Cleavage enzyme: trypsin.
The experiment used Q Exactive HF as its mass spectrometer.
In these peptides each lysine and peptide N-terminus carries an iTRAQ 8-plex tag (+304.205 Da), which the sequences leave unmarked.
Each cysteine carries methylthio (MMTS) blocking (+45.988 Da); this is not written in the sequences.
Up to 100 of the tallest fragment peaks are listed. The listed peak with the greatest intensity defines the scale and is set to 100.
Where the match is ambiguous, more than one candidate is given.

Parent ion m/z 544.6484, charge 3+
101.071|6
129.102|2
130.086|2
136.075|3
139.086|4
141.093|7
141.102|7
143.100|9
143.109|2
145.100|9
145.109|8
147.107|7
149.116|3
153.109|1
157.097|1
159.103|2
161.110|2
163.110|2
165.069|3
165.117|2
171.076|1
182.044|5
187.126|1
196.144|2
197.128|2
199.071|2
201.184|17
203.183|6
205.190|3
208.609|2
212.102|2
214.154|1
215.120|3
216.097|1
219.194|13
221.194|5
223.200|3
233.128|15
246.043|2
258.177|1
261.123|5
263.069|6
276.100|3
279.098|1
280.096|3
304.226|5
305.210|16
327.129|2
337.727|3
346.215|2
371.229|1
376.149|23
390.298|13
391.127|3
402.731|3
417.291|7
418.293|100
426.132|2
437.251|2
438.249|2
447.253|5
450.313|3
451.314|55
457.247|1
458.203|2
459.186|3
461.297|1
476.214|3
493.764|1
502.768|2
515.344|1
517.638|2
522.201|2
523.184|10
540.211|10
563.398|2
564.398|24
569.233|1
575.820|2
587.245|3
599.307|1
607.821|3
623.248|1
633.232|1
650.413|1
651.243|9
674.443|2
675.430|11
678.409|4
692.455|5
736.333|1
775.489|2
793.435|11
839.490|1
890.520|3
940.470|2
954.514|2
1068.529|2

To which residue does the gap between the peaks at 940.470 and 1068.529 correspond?
For a gap of 128.059, the match is glutamine (Q), with residue mass 128.059.

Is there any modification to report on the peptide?
Yes. Present: oxidation on M5.

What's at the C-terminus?
That is lysine (K).

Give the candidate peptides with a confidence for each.
- IPYDM(ox)QLK (confidence 0.99)

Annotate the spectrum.
immonium Q = 101.07, immonium Y = 136.08, PY-CO internal = 233.13, PY internal = 261.12, DM(ox) internal = 263.07, M(ox)Q internal = 276.10, YD internal = 279.10, cleaved tag = 305.21, PYD internal = 376.15, a(1) = 390.30, DM(ox)Q internal = 391.13, b(1) = 418.29, YDM(ox) internal = 426.13, y(1) = 451.31, b(2) = 515.34, PYDM(ox) internal = 523.18, y(2) = 564.40, y(7)-CH4SO^2 = 575.82, y(7)-NH3^2 = 599.31, y(7)^2 = 607.82, a(3) = 650.41, PYDM(ox)Q internal = 651.24, y(3)-H2O = 674.44, y(3)-NH3 = 675.43, b(3) = 678.41, y(3) = 692.46, y(4)-CH4SO = 775.49, b(4) = 793.44, y(4) = 839.49, y(5)-CH4SO = 890.52, b(5) = 940.47, y(5) = 954.51, b(6) = 1068.53

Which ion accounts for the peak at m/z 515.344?
The m/z 515.344 peak is b(2), meaning the first 2 residues (IP), charge 1+.